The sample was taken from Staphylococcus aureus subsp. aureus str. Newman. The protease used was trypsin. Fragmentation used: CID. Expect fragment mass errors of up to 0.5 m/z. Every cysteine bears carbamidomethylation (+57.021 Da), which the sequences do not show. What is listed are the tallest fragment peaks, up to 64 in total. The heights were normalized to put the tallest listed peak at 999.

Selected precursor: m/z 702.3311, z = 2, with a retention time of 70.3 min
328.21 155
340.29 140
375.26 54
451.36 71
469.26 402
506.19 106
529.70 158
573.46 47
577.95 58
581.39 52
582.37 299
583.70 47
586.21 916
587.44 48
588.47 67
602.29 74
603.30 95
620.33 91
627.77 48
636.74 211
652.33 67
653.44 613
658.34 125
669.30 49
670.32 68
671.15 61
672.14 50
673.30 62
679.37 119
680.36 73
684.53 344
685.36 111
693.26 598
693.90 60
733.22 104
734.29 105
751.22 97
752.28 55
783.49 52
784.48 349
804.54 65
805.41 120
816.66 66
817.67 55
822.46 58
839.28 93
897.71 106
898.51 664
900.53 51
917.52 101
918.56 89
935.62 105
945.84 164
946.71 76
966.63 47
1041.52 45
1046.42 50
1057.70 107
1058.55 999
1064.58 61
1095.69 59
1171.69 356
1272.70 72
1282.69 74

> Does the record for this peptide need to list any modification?
Yes, it bears a heavy SILAC label on K13.

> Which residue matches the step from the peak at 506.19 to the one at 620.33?
The two peaks differ by 114.14; this matches asparagine (N), residue mass 114.04.

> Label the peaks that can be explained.
340.29  y4
469.26  y5 +E
582.37  y6 +I
653.44  y7 +A
784.48  y8 +M
898.51  y9 +N
1058.55  y10 +C
529.70  y10 2+
1171.69  y11 +I
586.21  y11 2+
1272.70  y12 +T
636.74  y12 2+
506.19  b4
620.33  b5 +N
751.22  b6 +M
822.46  b7 +A
935.62  b8 +I
1064.58  b9 +E
451.36  y5-H2O
1041.52  y10-NH3
328.21  b3-H2O
602.29  b5-H2O
603.30  b5-NH3
734.29  b6-NH3
805.41  b7-NH3
917.52  b8-H2O
1046.42  b9-H2O
693.26  precursor-H2O 2+
752.28  b6 isotope

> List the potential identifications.
MTICNMAIEGGAK[Label:13C(6)15N(2)], probability 0.99

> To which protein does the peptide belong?
3-isopropylmalate dehydratase large subunit (leuC, A6QIQ5), residues 216 to 228.

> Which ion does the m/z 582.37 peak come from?
Peak m/z 582.37 -> y6: the last 6 residues (IEGGAK), charge 1+.